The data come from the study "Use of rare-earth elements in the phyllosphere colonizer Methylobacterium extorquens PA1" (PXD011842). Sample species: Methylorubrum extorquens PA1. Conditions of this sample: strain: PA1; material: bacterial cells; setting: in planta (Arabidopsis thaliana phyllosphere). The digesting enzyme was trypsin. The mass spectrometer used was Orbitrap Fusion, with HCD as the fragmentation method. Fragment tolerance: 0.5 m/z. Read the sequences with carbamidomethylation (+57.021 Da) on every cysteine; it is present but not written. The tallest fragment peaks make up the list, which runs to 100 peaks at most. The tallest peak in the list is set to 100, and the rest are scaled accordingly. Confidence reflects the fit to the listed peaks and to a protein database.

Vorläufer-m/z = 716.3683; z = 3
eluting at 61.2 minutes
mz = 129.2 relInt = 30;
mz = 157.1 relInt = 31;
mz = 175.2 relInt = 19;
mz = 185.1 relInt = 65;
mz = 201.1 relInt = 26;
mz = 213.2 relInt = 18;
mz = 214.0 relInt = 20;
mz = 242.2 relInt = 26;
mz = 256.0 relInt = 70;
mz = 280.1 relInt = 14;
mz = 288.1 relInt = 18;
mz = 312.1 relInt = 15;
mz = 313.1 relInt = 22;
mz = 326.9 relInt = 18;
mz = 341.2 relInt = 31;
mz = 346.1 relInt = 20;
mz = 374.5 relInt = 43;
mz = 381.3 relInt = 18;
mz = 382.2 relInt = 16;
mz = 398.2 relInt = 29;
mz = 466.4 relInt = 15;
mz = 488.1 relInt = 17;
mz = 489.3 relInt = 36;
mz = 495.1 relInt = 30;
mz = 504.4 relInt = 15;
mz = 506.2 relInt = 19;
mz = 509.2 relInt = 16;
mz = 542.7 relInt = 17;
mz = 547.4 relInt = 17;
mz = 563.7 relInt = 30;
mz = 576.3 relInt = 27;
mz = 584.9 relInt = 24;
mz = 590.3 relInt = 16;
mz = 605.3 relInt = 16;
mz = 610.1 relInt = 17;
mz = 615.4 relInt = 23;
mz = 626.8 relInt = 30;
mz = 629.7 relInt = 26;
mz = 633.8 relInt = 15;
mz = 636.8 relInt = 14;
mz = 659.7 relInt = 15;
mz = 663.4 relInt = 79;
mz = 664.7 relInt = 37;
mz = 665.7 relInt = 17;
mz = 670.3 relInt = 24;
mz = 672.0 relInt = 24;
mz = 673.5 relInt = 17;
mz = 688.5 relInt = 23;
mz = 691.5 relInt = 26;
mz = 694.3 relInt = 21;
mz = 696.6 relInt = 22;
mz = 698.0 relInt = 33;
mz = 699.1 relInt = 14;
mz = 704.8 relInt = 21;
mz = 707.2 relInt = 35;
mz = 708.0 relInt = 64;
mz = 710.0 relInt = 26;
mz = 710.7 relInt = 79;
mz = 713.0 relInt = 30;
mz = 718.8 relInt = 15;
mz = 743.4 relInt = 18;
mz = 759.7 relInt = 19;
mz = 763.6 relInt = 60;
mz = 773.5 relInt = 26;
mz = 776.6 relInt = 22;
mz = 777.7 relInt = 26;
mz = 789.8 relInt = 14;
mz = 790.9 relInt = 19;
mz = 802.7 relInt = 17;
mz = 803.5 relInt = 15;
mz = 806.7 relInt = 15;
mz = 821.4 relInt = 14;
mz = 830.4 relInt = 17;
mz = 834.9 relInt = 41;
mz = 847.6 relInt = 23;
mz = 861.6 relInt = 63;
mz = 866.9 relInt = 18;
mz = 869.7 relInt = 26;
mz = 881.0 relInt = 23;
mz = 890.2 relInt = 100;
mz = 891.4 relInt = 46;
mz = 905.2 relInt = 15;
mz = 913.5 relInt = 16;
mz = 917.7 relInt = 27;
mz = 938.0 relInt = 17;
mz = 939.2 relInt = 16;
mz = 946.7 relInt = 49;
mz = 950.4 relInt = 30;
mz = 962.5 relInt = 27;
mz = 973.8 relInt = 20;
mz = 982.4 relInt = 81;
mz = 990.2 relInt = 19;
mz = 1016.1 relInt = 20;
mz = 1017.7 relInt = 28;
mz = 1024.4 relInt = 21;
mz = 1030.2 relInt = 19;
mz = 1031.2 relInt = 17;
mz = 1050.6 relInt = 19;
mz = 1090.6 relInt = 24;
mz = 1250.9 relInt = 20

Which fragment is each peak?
{"175.2": "y1", "374.5": "y4", "489.3": "y5", "576.3": "y6", "663.4": "y7", "776.6": "y8", "962.5": "y10", "1090.6": "y11", "763.6": "y14++", "861.6": "y16++", "890.2": "y17++", "946.7": "y18++", "982.4": "y19++", "1017.7": "y20++", "185.1": "b2", "256.0": "b3", "157.1": "a2 or y1-H2O", "710.7": "precursor-H2O+++"}

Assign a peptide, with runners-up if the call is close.
LAALGPVKFCQADLSSDAGAR 0.99

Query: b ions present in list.
b2 and b3.

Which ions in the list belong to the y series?
y1, y4, y5, y6, y7, y8, y10, y11, y14, y16, y17, y18, y19 and y20.